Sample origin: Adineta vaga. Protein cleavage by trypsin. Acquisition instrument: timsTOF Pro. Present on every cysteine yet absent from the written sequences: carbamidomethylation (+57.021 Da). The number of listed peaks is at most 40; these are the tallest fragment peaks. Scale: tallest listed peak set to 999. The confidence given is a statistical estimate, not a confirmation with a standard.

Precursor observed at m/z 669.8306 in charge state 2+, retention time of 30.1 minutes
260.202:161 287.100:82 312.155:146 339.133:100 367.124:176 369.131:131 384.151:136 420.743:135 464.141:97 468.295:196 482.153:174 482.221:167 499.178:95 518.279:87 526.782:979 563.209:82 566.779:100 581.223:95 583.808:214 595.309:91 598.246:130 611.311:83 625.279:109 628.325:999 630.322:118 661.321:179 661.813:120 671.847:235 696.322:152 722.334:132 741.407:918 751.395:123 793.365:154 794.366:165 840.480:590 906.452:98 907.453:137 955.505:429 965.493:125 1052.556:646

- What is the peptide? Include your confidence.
  #1 GDNPDVICHALK (99%)

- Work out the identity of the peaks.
  260.202 [y2], 287.100 [b3], 312.155 [internal PDV], 367.124 [b4-17], 384.151 [b4], 420.743 [y7^2], 468.295 [y4], 482.153 [b5-17], 482.221 [internal ICHA], 499.178 [b5], 526.782 [y9^2], 581.223 [b6-17], 583.808 [y10^2], 598.246 [b6], 628.325 [y5], 661.321 [parent-17^2], 722.334 [internal PDVICH], 741.407 [y6], 840.480 [y7], 955.505 [y8], 1052.556 [y9]

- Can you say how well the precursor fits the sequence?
  By calculation the m/z is 669.8272, which means an error of +5.1 ppm.

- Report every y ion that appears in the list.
  y2, y4, y5, y6, y7, y8, y9 and y10.

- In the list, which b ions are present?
  b3, b4, b5 and b6.